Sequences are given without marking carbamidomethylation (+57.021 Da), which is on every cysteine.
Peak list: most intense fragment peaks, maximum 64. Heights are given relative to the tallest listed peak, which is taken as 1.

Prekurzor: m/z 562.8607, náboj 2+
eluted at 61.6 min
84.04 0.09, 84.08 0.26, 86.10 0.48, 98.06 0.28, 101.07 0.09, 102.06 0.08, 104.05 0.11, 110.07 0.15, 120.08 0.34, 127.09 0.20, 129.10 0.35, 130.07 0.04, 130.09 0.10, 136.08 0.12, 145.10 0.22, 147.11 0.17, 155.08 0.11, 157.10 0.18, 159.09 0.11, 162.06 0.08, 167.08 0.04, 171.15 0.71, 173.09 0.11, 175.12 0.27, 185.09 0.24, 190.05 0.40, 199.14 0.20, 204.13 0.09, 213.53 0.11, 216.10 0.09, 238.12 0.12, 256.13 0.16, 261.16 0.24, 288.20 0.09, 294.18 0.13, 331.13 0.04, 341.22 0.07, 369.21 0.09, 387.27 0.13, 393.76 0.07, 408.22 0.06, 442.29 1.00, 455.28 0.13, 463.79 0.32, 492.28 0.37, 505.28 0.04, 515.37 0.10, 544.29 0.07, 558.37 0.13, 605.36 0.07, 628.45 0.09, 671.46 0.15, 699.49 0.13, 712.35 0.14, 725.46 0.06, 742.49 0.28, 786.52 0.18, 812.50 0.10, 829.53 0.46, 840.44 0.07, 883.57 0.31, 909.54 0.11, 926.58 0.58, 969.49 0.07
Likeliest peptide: VVPSALK[Carbamyl]VLR
Confidence: 0.90
Modifications: carbamylation on K7
Formula: C51H93N15O13
Bond coverage: 8 of 9
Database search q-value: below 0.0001
From protein: Large ribosomal subunit protein uL13 (DPMN_051088, A0A9D4CH97)
Location: 120-129
Species: Dreissena polymorpha
Observed mass: 1123.707 Da
Annotation:
84.04 0.09 unknown, 84.08 0.26 unknown, 86.10 0.48 Imm-L/I, 98.06 0.28 unknown, 101.07 0.09 unknown, 102.06 0.08 unknown, 104.05 0.11 unknown, 110.07 0.15 unknown, 120.08 0.34 unknown, 127.09 0.20 unknown, 129.10 0.35 unknown, 130.07 0.04 unknown, 130.09 0.10 unknown, 136.08 0.12 unknown, 145.10 0.22 unknown, 147.11 0.17 unknown, 155.08 0.11 unknown, 157.10 0.18 unknown, 159.09 0.11 unknown, 162.06 0.08 unknown, 167.08 0.04 unknown, 171.15 0.71 a2, 173.09 0.11 unknown, 175.12 0.27 y1, 185.09 0.24 unknown, 190.05 0.40 unknown, 199.14 0.20 b2, 204.13 0.09 unknown, 213.53 0.11 unknown, 216.10 0.09 unknown, 238.12 0.12 int. PSA-H2O, 256.13 0.16 int. PSA, 261.16 0.24 unknown, 288.20 0.09 y2, 294.18 0.13 unknown, 331.13 0.04 unknown, 341.22 0.07 unknown, 369.21 0.09 int. PSAL, 387.27 0.13 y3, 393.76 0.07 unknown, 408.22 0.06 unknown, 442.29 1.00 unknown, 455.28 0.13 y8-NH3^2, 463.79 0.32 y8^2, 492.28 0.37 unknown, 505.28 0.04 unknown, 515.37 0.10 unknown, 544.29 0.07 unknown, 558.37 0.13 y4, 605.36 0.07 unknown, 628.45 0.09 unknown, 671.46 0.15 y5, 699.49 0.13 unknown, 712.35 0.14 unknown, 725.46 0.06 y6-NH3, 742.49 0.28 y6, 786.52 0.18 unknown, 812.50 0.10 y7-NH3, 829.53 0.46 y7, 840.44 0.07 unknown, 883.57 0.31 unknown, 909.54 0.11 y8-NH3, 926.58 0.58 y8, 969.49 0.07 unknown

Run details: The sample originates from Dreissena polymorpha. Proteins were cut into peptides with trypsin. Tandem mass spectra were obtained on Q Exactive HF.